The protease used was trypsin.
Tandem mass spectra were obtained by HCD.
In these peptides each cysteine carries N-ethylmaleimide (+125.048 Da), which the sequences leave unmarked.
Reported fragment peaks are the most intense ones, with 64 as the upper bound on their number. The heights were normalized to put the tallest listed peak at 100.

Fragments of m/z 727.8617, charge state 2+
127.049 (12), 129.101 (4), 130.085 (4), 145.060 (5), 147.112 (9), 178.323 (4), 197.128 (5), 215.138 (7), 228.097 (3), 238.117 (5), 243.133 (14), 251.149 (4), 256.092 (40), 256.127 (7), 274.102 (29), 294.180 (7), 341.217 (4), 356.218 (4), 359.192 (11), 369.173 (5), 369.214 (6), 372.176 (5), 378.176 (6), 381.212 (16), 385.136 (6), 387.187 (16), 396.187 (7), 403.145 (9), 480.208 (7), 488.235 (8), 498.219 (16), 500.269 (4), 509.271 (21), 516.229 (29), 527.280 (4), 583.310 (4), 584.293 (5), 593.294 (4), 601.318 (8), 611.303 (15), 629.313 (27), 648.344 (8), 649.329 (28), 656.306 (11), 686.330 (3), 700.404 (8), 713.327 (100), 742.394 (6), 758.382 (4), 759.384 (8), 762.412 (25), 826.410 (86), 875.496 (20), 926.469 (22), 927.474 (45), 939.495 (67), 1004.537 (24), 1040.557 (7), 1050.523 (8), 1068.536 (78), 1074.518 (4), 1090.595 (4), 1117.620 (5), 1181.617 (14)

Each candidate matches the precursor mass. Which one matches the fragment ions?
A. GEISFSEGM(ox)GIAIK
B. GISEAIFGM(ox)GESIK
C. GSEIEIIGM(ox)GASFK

Candidate C, GSEIEIIGM(ox)GASFK. Ion types: b and y; matched: 3 for A, 4 for B and 17 for C.

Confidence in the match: 99%
Matched peaks: 147.112 y1+ +K; 294.180 y2+ +F; 381.212 y3+ +S; 509.271 y5+ +GA; 656.306 y6+ +M(ox); 713.327 y7+ +G; 826.410 y8+ +I; 939.495 y9+ +I; 1068.536 y10+ +E; 1181.617 y11+ +I; 145.060 b2+ +GS; 274.102 b3+ +E; 387.187 b4+ +I; 516.229 b5+ +E; 629.313 b6+ +I; 742.394 b7+ +I; 1074.518 b11+; 129.101 y1-H2O+; 130.085 y1-NH3+; 649.329 y7-CH4SO+; 762.412 y8-CH4SO+; 875.496 y9-CH4SO+; 1004.537 y10-CH4SO+; 1050.523 y10-H2O+; 1117.620 y11-CH4SO+; 127.049 b2-H2O+; 256.092 b3-H2O+; 369.173 b4-H2O+; 498.219 b5-H2O+; 611.303 b6-H2O+; 359.192 a4+; 488.235 a5+; 601.318 a6+; 215.138 int EI-CO; 243.133 int EI; 356.218 int IEI; 372.176 int EIE